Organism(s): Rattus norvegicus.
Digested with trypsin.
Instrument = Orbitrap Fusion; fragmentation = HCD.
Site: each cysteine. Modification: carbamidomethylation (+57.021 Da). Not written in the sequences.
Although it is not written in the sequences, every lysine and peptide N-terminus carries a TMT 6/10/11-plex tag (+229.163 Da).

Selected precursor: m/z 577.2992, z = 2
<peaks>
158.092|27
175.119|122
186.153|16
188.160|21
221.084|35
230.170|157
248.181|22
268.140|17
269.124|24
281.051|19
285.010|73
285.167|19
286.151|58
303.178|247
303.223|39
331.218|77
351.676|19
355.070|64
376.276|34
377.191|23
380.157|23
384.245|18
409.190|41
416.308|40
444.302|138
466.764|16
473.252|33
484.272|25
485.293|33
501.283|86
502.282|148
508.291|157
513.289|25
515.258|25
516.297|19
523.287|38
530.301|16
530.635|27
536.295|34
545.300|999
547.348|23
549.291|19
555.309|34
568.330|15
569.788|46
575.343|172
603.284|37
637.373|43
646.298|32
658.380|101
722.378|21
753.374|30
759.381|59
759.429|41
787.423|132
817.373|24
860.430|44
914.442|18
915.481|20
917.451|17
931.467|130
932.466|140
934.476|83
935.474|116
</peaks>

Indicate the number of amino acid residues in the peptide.
A total of 7 residues.

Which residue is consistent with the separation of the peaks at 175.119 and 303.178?
The peaks are 128.059 apart, matching glutamine (Q) with residue mass 128.059.

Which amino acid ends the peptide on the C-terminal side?
R, arginine.

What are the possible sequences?
1. TLMM(ox)EQR	0.95

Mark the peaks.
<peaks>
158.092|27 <y(1)-NH3>
175.119|122 <y(1)>
186.153|16 <?>
188.160|21 <?>
221.084|35 <?>
230.170|157 <cleaved tag>
248.181|22 <?>
268.140|17 <?>
269.124|24 <?>
281.051|19 <?>
285.010|73 <?>
285.167|19 <y(2)-H2O>
286.151|58 <y(2)-NH3>
303.178|247 <y(2)>
303.223|39 <a(1)>
331.218|77 <b(1)>
351.676|19 <?>
355.070|64 <?>
376.276|34 <?>
377.191|23 <?>
380.157|23 <?>
384.245|18 <?>
409.190|41 <?>
416.308|40 <a(2)>
444.302|138 <b(2)>
466.764|16 <?>
473.252|33 <?>
484.272|25 <?>
485.293|33 <?>
501.283|86 <?>
502.282|148 <?>
508.291|157 <?>
513.289|25 <?>
515.258|25 <y(4)-CH4SO>
516.297|19 <?>
523.287|38 <?>
530.301|16 <?>
530.635|27 <?>
536.295|34 <?>
545.300|999 <parent-CH4SO++>
547.348|23 <a(3)>
549.291|19 <?>
555.309|34 <?>
568.330|15 <?>
569.788|46 <?>
575.343|172 <b(3)>
603.284|37 <?>
637.373|43 <?>
646.298|32 <y(5)-CH4SO>
658.380|101 <b(4)-CH4SO>
722.378|21 <b(4)>
753.374|30 <?>
759.381|59 <y(6)-CH4SO>
759.429|41 <?>
787.423|132 <b(5)-CH4SO>
817.373|24 <?>
860.430|44 <?>
914.442|18 <?>
915.481|20 <b(6)-CH4SO>
917.451|17 <?>
931.467|130 <?>
932.466|140 <?>
934.476|83 <?>
935.474|116 <?>
</peaks>

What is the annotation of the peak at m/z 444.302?
The peak at m/z 444.302 comes from b(2), that is, the first 2 residues (TL), charge 1+.

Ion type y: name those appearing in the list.
y1 and y2.